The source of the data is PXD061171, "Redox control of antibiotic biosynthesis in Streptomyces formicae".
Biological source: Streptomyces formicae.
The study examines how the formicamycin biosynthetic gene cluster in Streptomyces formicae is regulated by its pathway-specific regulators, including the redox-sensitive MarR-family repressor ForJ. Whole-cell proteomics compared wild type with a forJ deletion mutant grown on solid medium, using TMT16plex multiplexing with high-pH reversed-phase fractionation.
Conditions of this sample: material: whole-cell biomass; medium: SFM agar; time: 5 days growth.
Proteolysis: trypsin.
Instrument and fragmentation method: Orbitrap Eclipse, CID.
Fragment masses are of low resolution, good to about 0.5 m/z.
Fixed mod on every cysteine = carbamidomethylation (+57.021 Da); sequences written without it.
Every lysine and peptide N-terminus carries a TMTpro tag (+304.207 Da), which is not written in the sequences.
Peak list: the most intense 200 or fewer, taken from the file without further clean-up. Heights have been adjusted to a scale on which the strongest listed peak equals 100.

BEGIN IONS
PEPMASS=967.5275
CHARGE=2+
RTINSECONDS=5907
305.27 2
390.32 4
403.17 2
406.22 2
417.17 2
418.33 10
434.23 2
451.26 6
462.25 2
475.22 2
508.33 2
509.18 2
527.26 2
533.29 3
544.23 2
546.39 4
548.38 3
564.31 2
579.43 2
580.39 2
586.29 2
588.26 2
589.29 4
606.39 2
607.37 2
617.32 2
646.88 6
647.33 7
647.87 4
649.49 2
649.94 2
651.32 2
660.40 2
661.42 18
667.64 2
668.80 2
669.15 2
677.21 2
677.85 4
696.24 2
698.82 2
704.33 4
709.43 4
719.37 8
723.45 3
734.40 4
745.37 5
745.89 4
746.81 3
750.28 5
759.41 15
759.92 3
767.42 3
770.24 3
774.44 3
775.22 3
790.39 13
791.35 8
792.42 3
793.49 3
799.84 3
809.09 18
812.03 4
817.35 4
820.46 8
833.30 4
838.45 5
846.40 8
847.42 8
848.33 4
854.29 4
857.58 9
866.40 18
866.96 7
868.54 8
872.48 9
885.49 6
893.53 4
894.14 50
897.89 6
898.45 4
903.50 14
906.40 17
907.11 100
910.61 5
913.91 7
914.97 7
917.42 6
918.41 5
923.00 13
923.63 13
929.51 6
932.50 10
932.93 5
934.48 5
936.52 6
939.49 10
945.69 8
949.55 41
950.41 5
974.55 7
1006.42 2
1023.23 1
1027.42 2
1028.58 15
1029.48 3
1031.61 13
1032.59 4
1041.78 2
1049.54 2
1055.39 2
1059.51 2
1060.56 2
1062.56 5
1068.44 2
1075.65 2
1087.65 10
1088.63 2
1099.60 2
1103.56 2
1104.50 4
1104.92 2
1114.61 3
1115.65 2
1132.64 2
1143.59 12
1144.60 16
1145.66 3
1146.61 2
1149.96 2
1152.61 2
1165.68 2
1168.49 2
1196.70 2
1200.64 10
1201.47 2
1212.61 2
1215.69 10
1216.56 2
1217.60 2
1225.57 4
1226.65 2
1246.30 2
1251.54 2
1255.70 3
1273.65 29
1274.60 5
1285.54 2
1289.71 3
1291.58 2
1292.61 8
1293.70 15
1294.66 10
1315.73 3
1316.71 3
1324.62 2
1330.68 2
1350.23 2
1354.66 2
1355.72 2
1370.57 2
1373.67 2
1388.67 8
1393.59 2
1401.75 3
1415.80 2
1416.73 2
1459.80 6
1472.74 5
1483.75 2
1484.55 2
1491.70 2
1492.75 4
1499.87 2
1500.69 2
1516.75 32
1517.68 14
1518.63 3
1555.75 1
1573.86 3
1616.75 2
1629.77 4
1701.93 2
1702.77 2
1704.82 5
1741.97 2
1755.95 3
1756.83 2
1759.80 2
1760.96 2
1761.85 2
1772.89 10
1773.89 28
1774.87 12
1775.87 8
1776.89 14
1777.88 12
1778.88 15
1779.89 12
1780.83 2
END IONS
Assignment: LGADEIALQWATWR
Estimated probability: 0.99
Modifications: only the fixed ones
Elemental formula: C83[13C]7H137N21[15N]2O24
Explained intensity: 23%
Bonds covered: 12 of 13
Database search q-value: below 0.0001
Protein match: Putative integral membrane protein (KY5_0546, A0A291Q253)
Taxon: Streptomyces formicae
Fragment matches:
  533.29 y4
  719.37 y5
  847.42 y6
  1031.61 y8
  1144.60 y9
  1273.65 y10
  1388.67 y11
  1459.80 y12
  1516.75 y13
  418.33 b1
  475.22 b2
  546.39 b3
  661.42 b4
  790.39 b5
  903.50 b6
  974.55 b7
  1087.65 b8
  1215.69 b9
  1401.75 b10
  1472.74 b11
  1573.86 b12
  1255.70 y10-H2O
  885.49 b6-H2O
  390.32 a1
  791.35 b5 isotope
  848.33 y6 isotope
  1032.59 y8 isotope
  1088.63 b8 isotope
  1145.66 y9 isotope
  1216.56 b9 isotope
  1274.60 y10 isotope
  1517.68 y13 isotope